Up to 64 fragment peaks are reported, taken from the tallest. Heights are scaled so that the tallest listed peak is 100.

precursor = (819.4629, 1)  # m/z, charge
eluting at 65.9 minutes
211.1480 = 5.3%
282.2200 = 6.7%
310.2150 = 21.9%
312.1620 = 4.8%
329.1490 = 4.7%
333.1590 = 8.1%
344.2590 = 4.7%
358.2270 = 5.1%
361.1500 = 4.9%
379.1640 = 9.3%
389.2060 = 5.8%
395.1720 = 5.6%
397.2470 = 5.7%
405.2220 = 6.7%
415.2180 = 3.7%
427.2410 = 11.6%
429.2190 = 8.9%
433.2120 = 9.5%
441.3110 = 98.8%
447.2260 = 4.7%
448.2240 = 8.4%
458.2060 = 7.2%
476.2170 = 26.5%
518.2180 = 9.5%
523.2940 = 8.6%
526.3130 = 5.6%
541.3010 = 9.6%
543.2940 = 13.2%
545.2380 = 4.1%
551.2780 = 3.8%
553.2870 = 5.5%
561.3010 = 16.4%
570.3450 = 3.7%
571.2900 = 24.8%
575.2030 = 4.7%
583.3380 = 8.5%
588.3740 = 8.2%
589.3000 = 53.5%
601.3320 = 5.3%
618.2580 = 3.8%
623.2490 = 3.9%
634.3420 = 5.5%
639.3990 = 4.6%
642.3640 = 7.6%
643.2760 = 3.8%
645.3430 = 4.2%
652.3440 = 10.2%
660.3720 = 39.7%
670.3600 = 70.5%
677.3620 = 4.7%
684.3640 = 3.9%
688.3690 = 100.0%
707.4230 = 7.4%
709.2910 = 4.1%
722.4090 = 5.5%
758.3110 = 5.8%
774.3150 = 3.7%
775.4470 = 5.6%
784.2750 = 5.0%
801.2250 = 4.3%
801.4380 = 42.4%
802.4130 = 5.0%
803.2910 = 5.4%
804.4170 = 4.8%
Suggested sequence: SGSFPLVL
Confidence in the match: leaning
Close rivals: GAYSPIVL, doubtful
Different peptides fit this precursor.
Neutral mass: 818.456 Da
Identified fragments, taking the likeliest candidate: y(3) +LVL at 344.2590, y(4) +P at 441.3110, y(5) +F at 588.3740, b(4) at 379.1640, b(5) +P at 476.2170, b(6) +L at 589.3000, b(7) +V at 688.3690, b(4)-H2O at 361.1500, b(5)-H2O at 458.2060, b(6)-H2O at 571.2900, b(7)-H2O at 670.3600, a(5) at 448.2240, a(6) at 561.3010, a(7) at 660.3720, internal PL at 211.1480, internal PLV at 310.2150

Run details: The sample analysed here came from Homo sapiens. The study asks how interferon-alpha changes the HLA class I peptide repertoire presented by pancreatic beta cells, relevant to type 1 diabetes. This dataset holds the validation arm: HLA-I-bound peptides eluted from untreated primary human islet preparations from two non-diabetic donors, each injected twice. Conditions of this sample: material: pancreatic islets; clinical group: non-diabetic donor; treatment: none (untreated); extract: HLA class I-bound peptides (W6/32 immunoprecipitation). Digestion: none; peptides measured without protease treatment. MS instrument: timsTOF SCP.